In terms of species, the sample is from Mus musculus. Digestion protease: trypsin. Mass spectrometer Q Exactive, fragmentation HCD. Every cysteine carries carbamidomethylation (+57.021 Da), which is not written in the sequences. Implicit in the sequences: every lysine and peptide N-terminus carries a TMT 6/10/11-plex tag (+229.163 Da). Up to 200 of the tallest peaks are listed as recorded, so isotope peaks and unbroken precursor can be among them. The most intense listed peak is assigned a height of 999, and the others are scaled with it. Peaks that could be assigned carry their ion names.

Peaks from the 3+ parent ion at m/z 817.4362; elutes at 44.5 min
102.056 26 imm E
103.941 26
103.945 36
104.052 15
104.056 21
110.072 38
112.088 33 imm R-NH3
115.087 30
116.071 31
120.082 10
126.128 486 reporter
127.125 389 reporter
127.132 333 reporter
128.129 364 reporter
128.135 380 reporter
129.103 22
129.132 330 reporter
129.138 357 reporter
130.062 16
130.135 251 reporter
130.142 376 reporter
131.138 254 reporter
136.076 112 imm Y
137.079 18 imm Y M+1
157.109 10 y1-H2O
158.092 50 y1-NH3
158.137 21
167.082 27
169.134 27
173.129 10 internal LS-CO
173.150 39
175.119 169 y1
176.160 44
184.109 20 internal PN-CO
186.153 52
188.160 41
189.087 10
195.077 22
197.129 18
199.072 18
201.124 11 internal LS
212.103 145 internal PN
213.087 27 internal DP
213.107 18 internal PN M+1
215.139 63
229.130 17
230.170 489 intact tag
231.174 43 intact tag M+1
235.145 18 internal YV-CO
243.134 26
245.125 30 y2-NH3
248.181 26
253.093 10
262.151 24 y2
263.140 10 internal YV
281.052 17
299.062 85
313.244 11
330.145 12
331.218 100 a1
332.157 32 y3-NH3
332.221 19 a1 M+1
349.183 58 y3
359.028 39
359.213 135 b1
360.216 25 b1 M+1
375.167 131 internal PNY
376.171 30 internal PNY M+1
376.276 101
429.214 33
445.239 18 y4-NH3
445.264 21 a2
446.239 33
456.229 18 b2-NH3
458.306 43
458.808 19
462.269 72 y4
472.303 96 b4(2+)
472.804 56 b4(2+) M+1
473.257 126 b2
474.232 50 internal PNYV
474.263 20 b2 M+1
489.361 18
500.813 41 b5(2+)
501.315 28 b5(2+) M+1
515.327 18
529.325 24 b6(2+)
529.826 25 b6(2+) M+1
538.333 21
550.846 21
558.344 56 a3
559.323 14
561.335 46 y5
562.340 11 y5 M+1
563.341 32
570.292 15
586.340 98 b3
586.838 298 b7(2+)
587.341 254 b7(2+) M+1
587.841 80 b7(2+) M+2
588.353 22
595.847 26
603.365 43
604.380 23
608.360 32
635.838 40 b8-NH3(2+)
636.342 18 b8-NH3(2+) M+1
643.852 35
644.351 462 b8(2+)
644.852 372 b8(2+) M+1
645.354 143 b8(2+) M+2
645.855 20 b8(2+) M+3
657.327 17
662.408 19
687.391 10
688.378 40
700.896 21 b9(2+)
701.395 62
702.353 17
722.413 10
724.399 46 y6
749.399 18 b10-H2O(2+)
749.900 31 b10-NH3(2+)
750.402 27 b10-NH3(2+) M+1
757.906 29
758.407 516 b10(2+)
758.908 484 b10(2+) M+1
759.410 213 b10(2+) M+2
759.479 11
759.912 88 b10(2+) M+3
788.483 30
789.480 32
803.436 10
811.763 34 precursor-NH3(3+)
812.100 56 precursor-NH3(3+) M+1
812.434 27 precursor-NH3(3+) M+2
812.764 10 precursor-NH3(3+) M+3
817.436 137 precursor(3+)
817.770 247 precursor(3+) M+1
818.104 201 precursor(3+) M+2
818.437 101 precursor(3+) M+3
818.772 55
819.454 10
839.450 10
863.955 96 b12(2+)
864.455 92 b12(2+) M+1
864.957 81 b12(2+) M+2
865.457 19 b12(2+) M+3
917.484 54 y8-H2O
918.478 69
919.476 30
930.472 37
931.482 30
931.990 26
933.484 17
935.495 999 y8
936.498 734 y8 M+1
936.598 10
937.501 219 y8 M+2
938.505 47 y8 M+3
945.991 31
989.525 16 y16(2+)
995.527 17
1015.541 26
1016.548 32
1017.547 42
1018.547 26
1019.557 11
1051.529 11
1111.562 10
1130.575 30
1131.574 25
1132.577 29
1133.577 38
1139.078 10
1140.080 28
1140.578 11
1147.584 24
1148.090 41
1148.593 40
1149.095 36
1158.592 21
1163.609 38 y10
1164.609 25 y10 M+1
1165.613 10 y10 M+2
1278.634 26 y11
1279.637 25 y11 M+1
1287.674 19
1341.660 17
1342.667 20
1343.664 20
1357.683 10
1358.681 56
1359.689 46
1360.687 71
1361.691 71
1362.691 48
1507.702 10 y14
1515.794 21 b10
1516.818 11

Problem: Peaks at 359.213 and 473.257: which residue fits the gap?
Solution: The observed gap, 114.044, agrees with the residue mass of asparagine (N), 114.043.

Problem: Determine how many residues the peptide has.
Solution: Length: 18 residues.

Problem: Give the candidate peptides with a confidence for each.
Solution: ENLKGGDDLDPNYVLSSR (prob. 99%)

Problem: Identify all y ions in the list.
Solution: y1, y2, y3, y4, y5, y6, y8, y10, y11, y14 and y16.